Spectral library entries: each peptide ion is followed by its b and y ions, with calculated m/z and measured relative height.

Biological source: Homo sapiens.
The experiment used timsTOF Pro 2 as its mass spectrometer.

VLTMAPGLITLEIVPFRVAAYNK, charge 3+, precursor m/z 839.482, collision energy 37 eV
213.160	348	b2
314.207	295	b3
445.248	375	b4
516.285	645	b5
566.293	338	y5
613.338	363	b6
703.893	261	y12++
783.443	214	b8
810.959	366	y14++
821.463	273	y7
867.501	611	y15++
896.527	292	b9
924.043	285	y16++
952.554	251	y17++
1001.080	999	y18++
1036.599	623	y19++
1065.584	84	y9
1102.119	310	y20++
1152.643	438	y21++
1164.652	245	y10
1209.185	335	y22++
1277.736	31	y11
1406.779	93	y12
1620.911	189	y14

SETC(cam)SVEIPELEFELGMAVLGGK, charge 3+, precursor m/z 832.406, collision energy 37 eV
261.156	140	y3
318.130	246	b3
374.240	274	y4
423.249	170	y9++
473.308	162	y5
478.160	266	b4
544.345	307	y6
561.305	25	y11++
565.192	200	b5
664.261	200	b6
675.386	180	y7
732.407	999	y8
746.889	205	y14++
793.303	322	b7
795.416	221	y15++
845.491	347	y9
851.958	355	y16++
906.387	264	b8
916.479	325	y17++
974.534	157	y10
1089.545	195	y20++
1121.602	352	y11
1132.483	193	b10
1245.567	147	b11
1250.645	86	y12
1363.729	170	y13
1374.609	84	b12
1589.824	145	y15

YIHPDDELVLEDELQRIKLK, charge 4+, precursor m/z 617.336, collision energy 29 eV
260.197	150	y2
371.164	21	b6++
414.214	164	b3
435.685	193	b7++
449.813	137	y7++
492.227	209	b8++
501.376	59	y4
511.266	97	b4
514.335	137	y8++
541.761	132	b9++
571.848	287	y9++
626.293	62	b5
636.370	314	y10++
657.477	117	y5
662.825	108	b11++
692.912	999	y11++
741.320	264	b6
742.446	204	y12++
785.536	28	y6
798.988	57	y13++
870.363	267	b7
898.620	89	y7
983.447	470	b8
983.481	91	b16++
1027.662	82	y8
1082.515	225	b9
1142.689	79	y9
1271.732	92	y10